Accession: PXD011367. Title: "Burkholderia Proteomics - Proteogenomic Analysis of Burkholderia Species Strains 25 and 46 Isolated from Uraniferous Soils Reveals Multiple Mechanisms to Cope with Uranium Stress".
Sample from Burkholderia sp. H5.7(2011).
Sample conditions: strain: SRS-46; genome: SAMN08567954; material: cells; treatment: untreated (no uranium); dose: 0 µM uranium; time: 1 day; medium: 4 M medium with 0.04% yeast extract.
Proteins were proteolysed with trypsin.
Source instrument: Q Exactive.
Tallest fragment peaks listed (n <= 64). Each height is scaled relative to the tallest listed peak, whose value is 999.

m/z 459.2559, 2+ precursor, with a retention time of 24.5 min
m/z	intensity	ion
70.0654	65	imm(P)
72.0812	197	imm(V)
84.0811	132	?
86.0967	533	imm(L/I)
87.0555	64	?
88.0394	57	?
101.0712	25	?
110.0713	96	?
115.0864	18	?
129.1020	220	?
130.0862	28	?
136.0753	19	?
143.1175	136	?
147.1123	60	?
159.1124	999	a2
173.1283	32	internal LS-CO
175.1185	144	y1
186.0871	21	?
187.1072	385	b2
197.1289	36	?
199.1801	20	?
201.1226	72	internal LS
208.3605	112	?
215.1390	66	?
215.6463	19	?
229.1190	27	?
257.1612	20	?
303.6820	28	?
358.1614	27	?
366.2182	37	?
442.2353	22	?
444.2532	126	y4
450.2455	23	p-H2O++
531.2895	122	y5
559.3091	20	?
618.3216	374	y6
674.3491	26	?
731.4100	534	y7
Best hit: SVLSSPATR
P(correct): 98%
Modifications: none
Precursor mass error: -0.6 ppm
Matched intensity: 73%
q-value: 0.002
Residues the ladder does not order: S1-V2, P6-T8